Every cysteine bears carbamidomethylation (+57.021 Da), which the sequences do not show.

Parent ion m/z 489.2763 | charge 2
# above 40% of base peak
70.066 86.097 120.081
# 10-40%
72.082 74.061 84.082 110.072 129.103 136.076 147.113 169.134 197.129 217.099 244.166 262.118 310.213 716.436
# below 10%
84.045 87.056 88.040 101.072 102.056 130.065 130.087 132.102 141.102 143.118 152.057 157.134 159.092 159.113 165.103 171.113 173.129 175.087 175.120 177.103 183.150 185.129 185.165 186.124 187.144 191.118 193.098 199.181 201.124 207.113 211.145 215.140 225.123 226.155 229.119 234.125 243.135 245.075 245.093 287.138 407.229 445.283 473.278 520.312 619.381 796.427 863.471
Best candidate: FNPVLYPK
Match confidence: very high, 99%
Not ruled out: none
Mods: none; Precursor error: -0.2 ppm; Matched intensity: 69%; Backbone bonds with an ion: 6 of 7; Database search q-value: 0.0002; Protein: Rap1 GTPase-activating protein 2 (Rap1gap2, Q5SVL6); Protein positions: 217-224
Ions assigned:
120.081 F immonium
86.097 L/I immonium
70.066 P immonium
72.082 V immonium
716.436 y6
244.166 y2
136.076 Y immonium
129.103 y1-18
84.082 K-17 immonium
147.113 y1
310.213 internal PVL
197.129 internal PV
262.118 b2
169.134 internal PV-28
407.229 y3
245.093 b2-17
130.087 y1-17
520.312 y4
234.125 a2
87.056 N immonium
226.155 y2-18
473.278 internal PVLY
619.381 y5

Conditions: The sample was prepared from Mus musculus. The sample: strain: NOD; material: pancreatic islets. The proteins had been digested by trypsin. The instrument was timsTOF. Processing: isotope clusters collapsed and converted to charge 1; other peaks left as measured.